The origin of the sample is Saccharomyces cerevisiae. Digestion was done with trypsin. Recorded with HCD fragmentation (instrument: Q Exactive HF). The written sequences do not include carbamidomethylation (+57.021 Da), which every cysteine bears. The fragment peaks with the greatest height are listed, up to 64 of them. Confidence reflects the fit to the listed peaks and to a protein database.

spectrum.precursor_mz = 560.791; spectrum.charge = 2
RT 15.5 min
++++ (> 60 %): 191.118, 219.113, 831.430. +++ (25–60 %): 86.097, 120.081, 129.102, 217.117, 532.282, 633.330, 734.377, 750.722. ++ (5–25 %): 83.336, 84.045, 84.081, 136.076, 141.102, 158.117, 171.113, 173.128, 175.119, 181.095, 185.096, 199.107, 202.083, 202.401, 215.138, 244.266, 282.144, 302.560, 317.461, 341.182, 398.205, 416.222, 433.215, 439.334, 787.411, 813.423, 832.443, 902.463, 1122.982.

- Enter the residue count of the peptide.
  The peptide is 11 residues long.

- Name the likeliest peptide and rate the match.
  AFAPTTVNSGR (high)

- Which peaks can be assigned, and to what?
  120.081 is immonium F; 171.113 is int PT-CO; 175.119 is y1+; 181.095 is int PT-H2O; 191.118 is a2+; 199.107 is int PT; 202.083 is int NS; 219.113 is b2+; 416.222 is y8++; 433.215 is y4+; 532.282 is y5+; 633.330 is y6+; 734.377 is y7+; 813.423 is y8-H2O+; 831.430 is y8+; 902.463 is y9+

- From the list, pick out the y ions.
  y1, y4, y5, y6, y7, y8 and y9.